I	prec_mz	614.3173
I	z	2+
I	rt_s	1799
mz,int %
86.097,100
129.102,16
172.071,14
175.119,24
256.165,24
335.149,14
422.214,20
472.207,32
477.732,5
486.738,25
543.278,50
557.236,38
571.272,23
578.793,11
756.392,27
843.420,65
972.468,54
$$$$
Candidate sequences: {"AAIESGKVHC(cam)R": "very strong, 99%"}
Molecular formula: C50H86N18O16S; Error: +0.9 ppm; Bonds covered: 9 of 10; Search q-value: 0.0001; Protein: Heat shock protein 15 (hslR, Q88R83); Observed mass: 1226.620 Da; Stretches of unproven order: G6-K7
Labelled peaks: 86.097 is imm(L/I), 175.119 is y1, 256.165 is b3, 335.149 is y2, 422.214 is y7^2, 472.207 is y3, 477.732 is y8-H2O^2, 486.738 is y8^2, 543.278 is y9^2, 571.272 is y4, 578.793 is y10^2, 756.392 is y6, 843.420 is y7, 972.468 is y8

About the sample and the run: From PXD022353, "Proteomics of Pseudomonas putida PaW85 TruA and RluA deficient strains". Sample from Pseudomonas putida KT2440. Recorded for this sample: strain: PaW85 (KT2440 isogenic); material: whole cells; genotype: wild type; medium: M9 glucose + casamino acids; time: mid-log phase. The peptides result from digestion with trypsin. Instrument: LTQ Orbitrap XL.